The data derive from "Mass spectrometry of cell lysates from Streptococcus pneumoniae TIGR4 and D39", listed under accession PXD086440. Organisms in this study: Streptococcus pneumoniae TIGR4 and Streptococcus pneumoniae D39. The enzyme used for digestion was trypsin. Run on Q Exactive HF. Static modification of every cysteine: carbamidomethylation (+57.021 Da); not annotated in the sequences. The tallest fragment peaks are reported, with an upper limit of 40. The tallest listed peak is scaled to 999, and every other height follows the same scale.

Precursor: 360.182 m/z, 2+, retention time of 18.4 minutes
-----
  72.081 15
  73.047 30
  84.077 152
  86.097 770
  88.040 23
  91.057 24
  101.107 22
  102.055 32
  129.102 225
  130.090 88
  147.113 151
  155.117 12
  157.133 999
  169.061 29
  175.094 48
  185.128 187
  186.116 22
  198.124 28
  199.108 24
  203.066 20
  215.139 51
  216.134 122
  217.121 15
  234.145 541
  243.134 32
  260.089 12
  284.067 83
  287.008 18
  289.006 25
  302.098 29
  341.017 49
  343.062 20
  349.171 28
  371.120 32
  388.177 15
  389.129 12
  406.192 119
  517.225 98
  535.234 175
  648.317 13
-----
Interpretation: ALEGDSK
Reliability: possible, 50%
Next best: AIEGDSK (possible, 50%)
The I/L forms fit the peaks equally well.
Interpreted peaks under the best match:
-----
  72.081 15 unknown
  73.047 30 unknown
  84.077 152 unknown
  86.097 770 L/I immonium
  88.040 23 D immonium
  91.057 24 unknown
  101.107 22 K immonium
  102.055 32 E immonium
  129.102 225 y1-H2O
  130.090 88 unknown
  147.113 151 y1
  155.117 12 unknown
  157.133 999 a2
  169.061 29 unknown
  175.094 48 unknown
  185.128 187 b2
  186.116 22 unknown
  198.124 28 unknown
  199.108 24 unknown
  203.066 20 internal DS
  215.139 51 internal LE-CO
  216.134 122 y2-H2O
  217.121 15 y2-NH3
  234.145 541 y2
  243.134 32 internal LE
  260.089 12 internal GDS
  284.067 83 unknown
  287.008 18 unknown
  289.006 25 unknown
  302.098 29 internal EGD
  341.017 49 unknown
  343.062 20 unknown
  349.171 28 y3
  371.120 32 unknown
  388.177 15 y4-H2O
  389.129 12 internal EGDS
  406.192 119 y4
  517.225 98 y5-H2O
  535.234 175 y5
  648.317 13 y6
-----